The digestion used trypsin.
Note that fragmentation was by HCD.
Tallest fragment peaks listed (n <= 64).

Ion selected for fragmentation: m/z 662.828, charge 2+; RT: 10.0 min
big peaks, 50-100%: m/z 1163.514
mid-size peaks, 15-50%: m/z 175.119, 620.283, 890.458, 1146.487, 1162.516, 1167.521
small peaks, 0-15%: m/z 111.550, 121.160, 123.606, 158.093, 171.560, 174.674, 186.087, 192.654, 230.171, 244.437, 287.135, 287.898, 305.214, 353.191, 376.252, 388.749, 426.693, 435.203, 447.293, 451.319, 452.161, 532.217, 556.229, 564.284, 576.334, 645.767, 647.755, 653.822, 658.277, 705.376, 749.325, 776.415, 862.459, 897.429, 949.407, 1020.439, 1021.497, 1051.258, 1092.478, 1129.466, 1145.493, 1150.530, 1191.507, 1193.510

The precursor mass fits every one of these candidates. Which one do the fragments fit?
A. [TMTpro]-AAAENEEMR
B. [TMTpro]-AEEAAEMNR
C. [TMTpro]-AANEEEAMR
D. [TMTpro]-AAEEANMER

Pick D, [TMTpro]-AAEEANMER.

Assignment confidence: confident
Matched peaks:
- y1-NH3, 158.09
- y1, 175.12
- y2-NH3, 287.14
- tag ion, 305.21
- b1, 376.25
- y3, 435.20
- b2, 447.29
- y4-NH3, 532.22
- b3, 576.33
- y5, 620.28
- prec-H2O++, 653.82
- b4, 705.38
- y6, 749.33
- b5, 776.42
- a6, 862.46
- b6, 890.46
- y8, 949.41
- b7, 1021.50
- b8, 1150.53